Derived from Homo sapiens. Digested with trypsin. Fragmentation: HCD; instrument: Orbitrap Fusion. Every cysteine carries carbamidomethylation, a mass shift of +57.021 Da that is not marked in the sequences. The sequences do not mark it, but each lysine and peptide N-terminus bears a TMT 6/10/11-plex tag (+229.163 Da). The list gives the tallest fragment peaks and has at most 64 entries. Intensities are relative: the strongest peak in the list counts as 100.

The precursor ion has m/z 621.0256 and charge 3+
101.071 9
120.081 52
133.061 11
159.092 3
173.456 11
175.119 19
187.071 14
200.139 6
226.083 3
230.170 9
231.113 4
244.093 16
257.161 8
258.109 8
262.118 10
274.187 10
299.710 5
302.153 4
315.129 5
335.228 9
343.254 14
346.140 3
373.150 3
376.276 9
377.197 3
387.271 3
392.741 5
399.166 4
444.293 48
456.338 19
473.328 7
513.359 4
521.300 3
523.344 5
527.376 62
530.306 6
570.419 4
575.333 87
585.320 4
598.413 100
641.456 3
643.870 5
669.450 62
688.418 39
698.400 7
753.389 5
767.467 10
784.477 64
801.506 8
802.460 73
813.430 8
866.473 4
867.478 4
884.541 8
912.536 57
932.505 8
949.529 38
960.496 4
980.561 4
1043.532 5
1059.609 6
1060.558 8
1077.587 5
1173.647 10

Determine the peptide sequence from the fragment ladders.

The neutral mass of the precursor (m/z 621.0256, 3+) is 1860.055 Da.

y fragments, read from the C-terminus, starting with one water and one proton (19.018):
y1 175.119: +156.101 = R
y2 274.187: +99.068 = V
y3 387.271: +113.084 = L/I
y4 444.293: +57.022 = G
y5 575.333: +131.040 = M
y6 688.418: +113.085 = L/I
y7 802.460: +114.042 = N
y8 949.529: +147.069 = F
y9 1077.587: +128.058 = Q
Delta (MH+ - last y): 783.48 = a stretch of undetermined residues

b ions in order from the N-terminus, measured from a proton (1.007):
b1 343.254: +342.247 = L/I with the terminal +229.16
b2 456.338: +113.084 = L/I
b3 527.376: +71.038 = A
b4 598.413: +71.037 = A
b5 669.450: +71.037 = A
b6 784.477: +115.027 = D
b7 912.536: +128.059 = Q
b8 1059.609: +147.073 = F
b9 1173.647: +114.038 = N

LLAAADQFNIMGIVR, calculated mass 1860.049 Da, is the peptide that was matched. These steps cannot tell L from I.

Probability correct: 99%
Peaks accounted for:
- 175.119: y1
- 274.187: y2
- 387.271: y3
- 444.293: y4
- 575.333: y5
- 688.418: y6
- 802.460: y7
- 949.529: y8
- 1077.587: y9
- 343.254: b1
- 456.338: b2
- 527.376: b3
- 598.413: b4
- 669.450: b5
- 784.477: b6
- 912.536: b7
- 1059.609: b8
- 1173.647: b9
- 257.161: y2-17
- 932.505: y8-17
- 1060.558: y9-17
- 570.419: a4
- 641.456: a5
- 884.541: a7
- 187.071: int. AD
- 244.093: int. DQ
- 258.109: int. AAD
- 262.118: int. FN
- 302.153: int. IMG
- 315.129: int. ADQ
- 101.071: immonium Q
- 120.081: immonium F
- 230.170: tag ion